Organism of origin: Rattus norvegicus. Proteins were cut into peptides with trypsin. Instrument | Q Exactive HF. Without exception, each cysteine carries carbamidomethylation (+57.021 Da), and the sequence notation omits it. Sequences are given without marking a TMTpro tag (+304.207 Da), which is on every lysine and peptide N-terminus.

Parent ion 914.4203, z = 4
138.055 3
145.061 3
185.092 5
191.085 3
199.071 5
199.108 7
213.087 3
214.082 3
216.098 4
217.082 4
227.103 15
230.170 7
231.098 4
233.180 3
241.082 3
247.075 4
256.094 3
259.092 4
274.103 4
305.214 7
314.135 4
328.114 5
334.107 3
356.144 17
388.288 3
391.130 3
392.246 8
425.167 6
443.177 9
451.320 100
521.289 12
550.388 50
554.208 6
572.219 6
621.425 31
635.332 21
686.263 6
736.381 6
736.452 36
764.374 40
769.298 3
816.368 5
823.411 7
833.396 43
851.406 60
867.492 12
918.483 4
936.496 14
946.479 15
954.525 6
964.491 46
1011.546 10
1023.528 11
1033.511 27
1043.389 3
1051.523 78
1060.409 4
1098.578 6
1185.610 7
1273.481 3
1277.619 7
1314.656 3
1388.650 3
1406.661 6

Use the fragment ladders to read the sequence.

Charge 4+ and m/z 914.4203 put the neutral mass of the precursor at 3653.652 Da.

y ladder (C-terminus first), start = water + proton (19.018):
y1 451.320: +432.302 = K(+304.21)
y2 550.388: +99.068 = V
y3 621.425: +71.037 = A
y4 736.452: +115.027 = D
y5 867.492: +131.040 = M
y6 954.525: +87.033 = S
y7 1011.546: +57.021 = G
y8 1098.578: +87.032 = S
y9 1185.610: +87.032 = S
y10 1314.656: +129.046 = E
The gap from the last y ion to the whole peptide (MH+) is 2340.00, which corresponds to a gap (residues unknown)

b series, N-terminal residue first, counted from a proton (1.007):
b1 392.246: +391.239 = S with the terminal +304.21
b2 521.289: +129.043 = E
b3 635.332: +114.043 = N
b4 764.374: +129.042 = E
b5 851.406: +87.032 = S
b6 964.491: +113.085 = L/I
b7 1051.523: +87.032 = S
b9 1277.619: +226.096 = possibly E + P
b10 1406.661: +129.042 = E

The complement of y 1314.656 lies 934.35 from b 1406.661: a gap (residues unknown)

Sequence with mass gaps: SENESLS<226.096>E<934.35>ESSGSMDAVK. Leu and Ile weigh the same, so both are written L.

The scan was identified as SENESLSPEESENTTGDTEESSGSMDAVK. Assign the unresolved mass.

PE accounts for the 226.096 gap (calc. 226.095).
SENTTGDTE accounts for the 934.35 gap (calc. 934.352).
Whole peptide: calculated 3653.651 Da, measured 3653.652.

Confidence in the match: secure, 99%
Interpreted peaks: internal SG at 145.061, internal SP at 185.092, internal ES-H2O at 199.071, internal PE-CO at 199.108, internal TE-H2O at 213.087, internal NT at 216.098, internal ES at 217.082, internal PE at 227.103, internal TE at 231.098, internal EE-H2O at 241.082, internal MD at 247.075, internal TGD-H2O at 256.094, internal EE at 259.092, internal TGD at 274.103, intact tag at 305.214, internal SPE at 314.135, internal SMD at 334.107, internal PEE at 356.144, internal GSMD at 391.130, b1 at 392.246, internal SPEE at 443.177, y1 at 451.320, b2 at 521.289, y2 at 550.388, internal PEESE at 572.219, y3 at 621.425, b3 at 635.332, internal PEESEN at 686.263, a4 at 736.381, y4 at 736.452, b4 at 764.374, a5 at 823.411, b5-H2O at 833.396, b5 at 851.406, y5 at 867.492, a6 at 936.496, b6-H2O at 946.479, y6 at 954.525, b6 at 964.491, y7 at 1011.546, a7 at 1023.528, b7-H2O at 1033.511, b7 at 1051.523, y8 at 1098.578, y9 at 1185.610, b9 at 1277.619, y10 at 1314.656, b10-H2O at 1388.650, b10 at 1406.661